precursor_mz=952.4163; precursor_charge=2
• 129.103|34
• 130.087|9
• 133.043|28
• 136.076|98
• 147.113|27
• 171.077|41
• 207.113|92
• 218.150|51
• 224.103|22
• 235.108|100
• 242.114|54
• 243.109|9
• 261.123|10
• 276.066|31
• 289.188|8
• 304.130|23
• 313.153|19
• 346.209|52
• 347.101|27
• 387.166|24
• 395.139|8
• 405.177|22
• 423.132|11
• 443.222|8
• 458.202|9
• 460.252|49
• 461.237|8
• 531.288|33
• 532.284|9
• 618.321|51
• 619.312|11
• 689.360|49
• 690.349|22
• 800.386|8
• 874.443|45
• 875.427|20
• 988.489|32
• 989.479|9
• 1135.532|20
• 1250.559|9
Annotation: 147.113 (y1 +K), 218.150 (y2 +A), 289.188 (y3 +A), 346.209 (y4 +G), 460.252 (y5 +N), 531.288 (y6 +A), 618.321 (y7 +S), 689.360 (y8 +A), 874.443 (y10 +GQ), 988.489 (y11 +N), 235.108 (b2 +YA), 129.103 (y1-H2O), 130.087 (y1-NH3), 443.222 (y5-NH3), 800.386 (y9-NH3), 304.130 (b3-H2O), 405.177 (b4-H2O), 207.113 (a2), 243.109 (int. ANG), 276.066 (int. C(cam)D), 347.101 (int. AC(cam)D), 423.132 (int. C(cam)DF), 133.043 (imm. C(cam)), 136.076 (imm. Y)
Matches:
1. YASTAC(cam)DFNGQASANGAAK (prob. 99%)
PTMs: carbamidomethylation on C6 | Molecular formula: C78H118N24O30S | Calculated monoisotopic mass: 1902.8166 Da | Precursor mass error: +0.7 ppm | Cleavages seen: 11 of 18 | Species: Neurospora crassa | Residues whose order the peaks leave open: Y1-A2, S3-F8, G10-Q11

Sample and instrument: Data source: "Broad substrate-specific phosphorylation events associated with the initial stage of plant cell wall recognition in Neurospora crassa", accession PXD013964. The sample was taken from Neurospora crassa. Conditions of this sample: strain: FGSC 2489; genotype: wild type; medium: Vogel's salts, pre-grown on 2% sucrose; treatment: D-xylose; dose: 2 mM; time: 2 minute. The digesting enzyme was trypsin. Data were collected on Q Exactive.